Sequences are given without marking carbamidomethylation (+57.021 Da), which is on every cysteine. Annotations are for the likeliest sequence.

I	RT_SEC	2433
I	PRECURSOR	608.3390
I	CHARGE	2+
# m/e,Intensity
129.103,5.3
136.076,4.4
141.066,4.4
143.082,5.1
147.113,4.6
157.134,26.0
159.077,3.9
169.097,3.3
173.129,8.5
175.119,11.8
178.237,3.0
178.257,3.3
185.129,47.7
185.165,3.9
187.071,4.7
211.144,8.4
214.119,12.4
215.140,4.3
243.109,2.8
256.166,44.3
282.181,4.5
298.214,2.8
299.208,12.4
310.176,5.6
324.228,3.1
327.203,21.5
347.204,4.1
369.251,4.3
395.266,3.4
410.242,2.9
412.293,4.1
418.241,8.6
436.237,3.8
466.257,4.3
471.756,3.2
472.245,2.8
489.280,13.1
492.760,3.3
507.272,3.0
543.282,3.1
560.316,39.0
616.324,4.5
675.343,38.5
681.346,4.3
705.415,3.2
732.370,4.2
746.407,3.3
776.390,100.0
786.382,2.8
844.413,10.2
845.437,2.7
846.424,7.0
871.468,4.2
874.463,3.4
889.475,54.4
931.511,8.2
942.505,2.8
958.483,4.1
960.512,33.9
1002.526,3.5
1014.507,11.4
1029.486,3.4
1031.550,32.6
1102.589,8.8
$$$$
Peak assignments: 175.119: y1, 347.204: y3, 418.241: y4, 489.280: y5, 560.316: y6, 675.343: y7, 776.390: y8, 889.475: y9, 960.512: y10, 1031.550: y11, 1102.589: y12, 185.129: b2, 256.166: b3, 327.203: b4, 871.468: y9-H2O, 436.237: y9-H2O(2+), 942.505: y10-H2O, 471.756: y10-H2O(2+), 507.272: y11-H2O(2+), 157.134: a2, 299.208: a4, 143.082: int(AA), 159.077: int(DA-CO), 187.071: int(DA), 214.119: int(AAA), 215.140: int(LT)
Putative peptide: LAAALTDAAATAR, probability 0.99
Modified residues: none
Elemental formula: C51H90N16O18
Precursor error: +1.3 ppm
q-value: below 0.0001
Taxon: Moorella thermoacetica
Neutral mass: 1214.663 Da

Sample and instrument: This sample is of Moorella thermoacetica ATCC 39073 origin. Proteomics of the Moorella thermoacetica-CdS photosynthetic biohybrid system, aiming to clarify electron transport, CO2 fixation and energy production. Sample details: strain: ATCC 39073. Digested with trypsin. Spectra from Orbitrap Fusion Lumos, fragmentation method HCD.